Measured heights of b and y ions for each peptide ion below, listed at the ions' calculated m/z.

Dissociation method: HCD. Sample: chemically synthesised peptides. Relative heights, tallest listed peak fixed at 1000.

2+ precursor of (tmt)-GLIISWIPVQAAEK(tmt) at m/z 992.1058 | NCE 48
[400.2757,1000] b2
[513.3598,650] b3
[287.1917,540] b1
[626.4438,270] b4
[713.4759,230] b5
[376.2757,180] y1
[505.3183,80] y2
[576.3555,70] y3
[647.3926,60] y4
[971.5723,50] y7
[775.4511,30] y5
[899.5552,20] b6
[874.5195,10] y6

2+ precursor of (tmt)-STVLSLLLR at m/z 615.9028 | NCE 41
[175.1190,1000] y1
[717.4344,869] b5
[830.5185,515] b6
[630.4024,414] b4
[517.3184,404] b3
[418.2499,222] b2
[943.6025,222] b7
[317.2022,172] b1
[914.6033,172] y8
[714.4872,151] y6
[601.4032,141] y5
[288.2030,101] y2
[401.2871,51] y3
[514.3712,51] y4

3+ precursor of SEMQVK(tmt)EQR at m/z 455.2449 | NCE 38
[574.3264,1000] y7++
[444.7769,550] y5++
[508.8062,470] y6++
[303.1775,420] y2
[175.1190,410] y1
[217.0819,410] b2
[395.2426,290] y4++
[432.2201,90] y3
[638.8477,70] y8++

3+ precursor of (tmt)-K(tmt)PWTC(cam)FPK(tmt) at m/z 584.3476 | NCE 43
[473.3285,1000] y2
[587.4281,290] b1
[376.2757,260] y1
[294.2177,160] b1++
[566.3229,150] b5++
[486.3076,130] b4++
[620.3969,120] y3
[435.7837,90] b3++
[780.4276,90] y4
[881.4752,90] y5
[1164.6073,90] y7
[237.1679,50] y2++
[342.7441,50] b2++
[639.8571,30] b6++
[971.6078,20] b4
[1131.6385,20] b5
[870.5602,10] b3
[1067.5546,10] y6

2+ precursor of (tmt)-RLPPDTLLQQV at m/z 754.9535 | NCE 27
[696.4141,1000] b10++
[632.3848,559] b9++
[808.4879,353] b5
[404.7476,206] b5++
[1135.7036,206] b8
[246.1448,177] y2
[701.4192,177] y6
[1263.7622,177] b9
[499.3554,147] b2
[568.3555,147] b8++
[374.2034,88] y3
[1010.5517,88] y9
[386.2713,59] b1
[487.2875,59] y4
[1022.6196,59] b7

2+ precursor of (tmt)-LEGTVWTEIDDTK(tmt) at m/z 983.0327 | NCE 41
[477.3234,1000] y2
[630.3660,860] b4
[729.4344,530] b5
[472.2969,510] b2
[343.2543,460] b1
[592.3503,450] y3
[376.2757,380] y1
[529.3184,310] b3
[707.3773,190] y4
[915.5137,180] b6
[820.4614,160] y5
[1050.5516,160] y7
[1145.6040,140] b8
[1236.6310,130] y8
[1016.5614,110] b7
[949.5040,100] y6
[1488.7419,80] b11
[1335.6993,50] y9
[1373.7150,40] b10
[1258.6881,20] b9
[1493.7686,20] y11
[1622.8112,20] y12